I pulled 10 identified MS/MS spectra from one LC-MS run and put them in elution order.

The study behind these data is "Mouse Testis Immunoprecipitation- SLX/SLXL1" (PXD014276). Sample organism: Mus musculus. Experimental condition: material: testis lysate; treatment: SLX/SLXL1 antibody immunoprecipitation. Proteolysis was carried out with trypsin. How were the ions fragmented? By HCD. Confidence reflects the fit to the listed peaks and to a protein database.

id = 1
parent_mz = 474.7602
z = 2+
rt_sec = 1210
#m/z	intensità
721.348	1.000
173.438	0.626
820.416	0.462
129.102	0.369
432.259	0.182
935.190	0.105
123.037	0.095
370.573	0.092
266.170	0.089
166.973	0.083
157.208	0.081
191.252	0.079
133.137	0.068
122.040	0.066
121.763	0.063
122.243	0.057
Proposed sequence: KVSSDKER, very likely
Elemental formula: C38H69N13O15
Protein: F-actin-uncapping protein LRRC16A (Carmil1, Q6EDY6)
Residues the ladder does not order: S3-D5, K6-R8
Fragment annotation: {"y3": 432.26, "y6": 721.35, "y7": 820.42}

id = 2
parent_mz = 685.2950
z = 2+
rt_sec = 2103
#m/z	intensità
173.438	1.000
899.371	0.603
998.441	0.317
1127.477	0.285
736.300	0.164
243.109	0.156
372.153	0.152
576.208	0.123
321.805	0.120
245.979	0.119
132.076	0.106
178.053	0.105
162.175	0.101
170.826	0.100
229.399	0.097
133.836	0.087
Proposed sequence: NQEVYQSEGC(+57.02)R, very likely
Elemental formula: C54H84N18O22S
Protein: Zinc finger protein 318 (Znf318, Q99PP2)
Residues the ladder does not order: N1-Q2, Q6-R11
Fragment annotation: {"b2": 243.11, "b3": 372.15, "y6": 736.30, "y7": 899.37, "y8": 998.44, "y9": 1127.48}

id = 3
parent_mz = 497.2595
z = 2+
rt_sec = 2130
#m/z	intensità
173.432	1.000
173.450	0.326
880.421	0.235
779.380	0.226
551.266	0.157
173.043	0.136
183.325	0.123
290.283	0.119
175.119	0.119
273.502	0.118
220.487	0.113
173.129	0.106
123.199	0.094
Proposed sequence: ITVESTDTK, very likely
Elemental formula: C41H72N10O18
Protein: PWWP domain-containing DNA repair factor 3B (Pwwp3b, Q4VA55)
Residues the ladder does not order: V3-E4, S5-K9
Fragment annotation: {"y5": 551.27, "y7": 779.38, "y8": 880.42}

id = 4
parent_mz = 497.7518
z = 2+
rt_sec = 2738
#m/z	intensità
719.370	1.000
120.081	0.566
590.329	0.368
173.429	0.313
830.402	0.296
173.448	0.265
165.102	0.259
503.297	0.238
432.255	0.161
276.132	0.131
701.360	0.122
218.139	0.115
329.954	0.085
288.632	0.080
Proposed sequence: FQESAGLSR, near certain
Elemental formula: C42H67N13O15
Protein: ENTH domain containing 1 (Enthd1, E9Q1Z2)
Residues the ladder does not order: F1-Q2, G6-R9
Fragment annotation: {"immonium F": 120.08, "b2": 276.13, "y4": 432.26, "y5": 503.30, "y6": 590.33, "y7-H2O": 701.36, "y7": 719.37, "y8-NH3": 830.40}

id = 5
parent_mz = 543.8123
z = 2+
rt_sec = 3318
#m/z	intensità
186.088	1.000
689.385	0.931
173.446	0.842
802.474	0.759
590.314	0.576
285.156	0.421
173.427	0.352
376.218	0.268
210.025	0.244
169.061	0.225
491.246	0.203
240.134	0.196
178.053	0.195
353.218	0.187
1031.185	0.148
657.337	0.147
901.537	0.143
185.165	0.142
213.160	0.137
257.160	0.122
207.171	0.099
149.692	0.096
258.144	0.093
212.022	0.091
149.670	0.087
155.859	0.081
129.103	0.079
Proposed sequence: ANVIVVDTQK, near certain
Elemental formula: C47H83N13O16
Protein: Long-chain-fatty-acid--CoA ligase ACSBG1 (Acsbg1, Q99PU5)
Residues the ladder does not order: A1-N2, T8-K10
Fragment annotation: {"y1-H2O": 129.10, "b2-NH3": 169.06, "VI-CO internal": 185.17, "b2": 186.09, "VI internal": 213.16, "a3": 257.16, "y2-NH3": 258.14, "b3": 285.16, "y3": 376.22, "y4": 491.25, "y5": 590.31, "y6": 689.39, "y7": 802.47, "y8": 901.54}

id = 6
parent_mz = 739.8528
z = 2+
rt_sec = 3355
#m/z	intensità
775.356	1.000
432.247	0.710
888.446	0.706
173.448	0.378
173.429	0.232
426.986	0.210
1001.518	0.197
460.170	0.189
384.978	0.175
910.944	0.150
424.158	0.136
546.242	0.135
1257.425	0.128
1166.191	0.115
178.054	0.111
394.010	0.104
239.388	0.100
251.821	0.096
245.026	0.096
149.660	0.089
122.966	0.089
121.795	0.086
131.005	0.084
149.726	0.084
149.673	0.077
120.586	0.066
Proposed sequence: SSSSEILGGNDPTSK, very likely
Elemental formula: C59H99N17O27
Protein: X-linked retinitis pigmentosa GTPase regulator (Rpgr, Q9R0X5)
Residues the ladder does not order: S1-E5, G8-D11, P12-K15
Fragment annotation: {"y4": 432.25, "b5-H2O": 460.17, "y8": 775.36, "y9": 888.45, "y10": 1001.52}

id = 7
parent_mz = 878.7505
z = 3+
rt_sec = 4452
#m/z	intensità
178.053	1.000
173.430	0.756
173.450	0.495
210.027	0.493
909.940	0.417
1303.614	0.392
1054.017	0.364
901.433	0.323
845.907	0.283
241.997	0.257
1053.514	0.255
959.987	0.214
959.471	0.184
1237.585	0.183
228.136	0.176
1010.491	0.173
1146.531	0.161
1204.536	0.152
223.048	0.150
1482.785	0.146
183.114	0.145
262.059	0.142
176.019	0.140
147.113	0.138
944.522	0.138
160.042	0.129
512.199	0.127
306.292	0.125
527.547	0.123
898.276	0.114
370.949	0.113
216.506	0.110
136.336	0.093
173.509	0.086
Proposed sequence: LNDGESTVQGNSMLEDRPTSNLEK, very likely
Elemental formula: C106H176N32O44S
Protein: Unconventional myosin-VIIa (Myo7a, P97479)
Residues the ladder does not order: L1-N2, G4-E5, S6-T7, G10-D16, R17-E23
Fragment annotation: {"y1": 147.11, "b2": 228.14, "b5-NH3": 512.20, "y15²⁺": 845.91, "y16-NH3²⁺": 901.43, "y16²⁺": 909.94, "y8": 944.52, "y17²⁺": 959.47, "y19²⁺": 1053.51, "y19²⁺+i": 1054.02, "y21²⁺": 1146.53}

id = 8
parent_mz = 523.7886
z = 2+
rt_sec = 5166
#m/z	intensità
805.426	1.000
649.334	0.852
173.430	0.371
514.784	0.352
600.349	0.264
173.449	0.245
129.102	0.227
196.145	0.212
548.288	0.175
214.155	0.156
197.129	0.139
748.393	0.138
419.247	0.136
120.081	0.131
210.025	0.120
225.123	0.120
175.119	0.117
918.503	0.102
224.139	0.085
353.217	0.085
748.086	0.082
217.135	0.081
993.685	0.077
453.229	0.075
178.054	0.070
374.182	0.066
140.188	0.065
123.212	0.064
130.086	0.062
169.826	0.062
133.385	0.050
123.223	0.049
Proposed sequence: QLGVTEMLR, near certain
Elemental formula: C44H79N13O14S
Protein: Tubulin polyglutamylase complex subunit 1 (Tpgs1, Q99MS8)
Residues the ladder does not order: M7-L8
Fragment annotation: {"y1": 175.12, "a2": 214.16, "b2-H2O": 224.14, "b2-NH3": 225.12, "y3": 419.25, "prec-H2O²⁺": 514.78, "y4": 548.29, "y5": 649.33, "y6": 748.39, "y7": 805.43, "y8": 918.50}

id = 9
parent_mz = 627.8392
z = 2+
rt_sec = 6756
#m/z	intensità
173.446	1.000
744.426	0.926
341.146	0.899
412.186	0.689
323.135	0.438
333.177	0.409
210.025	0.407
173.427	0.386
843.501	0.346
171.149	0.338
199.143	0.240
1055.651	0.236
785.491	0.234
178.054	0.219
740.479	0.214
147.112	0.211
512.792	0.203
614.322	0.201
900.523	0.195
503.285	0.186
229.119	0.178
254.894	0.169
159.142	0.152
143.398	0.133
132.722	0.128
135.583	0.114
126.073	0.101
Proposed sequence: (-17.03)-QTQAVLQAVADK, near certain
Elemental formula: C54H91N15O19
Protein: A-kinase anchor protein 12 (Akap12, Q9WTQ5)
Residues the ladder does not order: Q1-Q3, L6-Q7, A8-V9, A10-D11
Fragment annotation: {"y1": 147.11, "b3-H2O": 323.14, "y3": 333.18, "b3": 341.15, "b4": 412.19, "y5": 503.29, "y10-H2O²⁺": 512.79, "y6-NH3": 614.32, "y7": 744.43, "y8": 843.50}

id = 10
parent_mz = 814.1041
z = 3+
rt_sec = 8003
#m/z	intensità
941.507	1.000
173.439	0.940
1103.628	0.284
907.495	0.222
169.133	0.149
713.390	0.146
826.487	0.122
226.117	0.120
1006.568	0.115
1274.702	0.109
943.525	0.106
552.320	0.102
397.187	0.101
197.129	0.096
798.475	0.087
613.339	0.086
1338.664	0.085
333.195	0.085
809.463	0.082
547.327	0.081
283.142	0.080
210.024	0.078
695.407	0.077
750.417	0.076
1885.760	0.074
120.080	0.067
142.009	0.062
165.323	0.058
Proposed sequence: RVDQLTIDPQGNPVVNFTLWK, very likely
Elemental formula: C111H174N30O32
Protein: Leucine-rich repeat-containing protein 49 (Lrrc49, Q91YK0)
Residues the ladder does not order: R1-T6, P9-Q10, G11-N12, V15-F17, T18-L19, W20-K21
Fragment annotation: {"b2-NH3²⁺": 120.08, "PV-CO internal": 169.13, "PV internal": 197.13, "PQG internal": 283.14, "y2": 333.20, "PQGN internal": 397.19, "y4": 547.33, "y9²⁺": 552.32, "b6": 713.39, "y13²⁺": 750.42, "b7-NH3": 809.46, "b7": 826.49, "y7": 907.50, "b8": 941.51, "y8": 1006.57, "y9": 1103.63, "y11": 1274.70}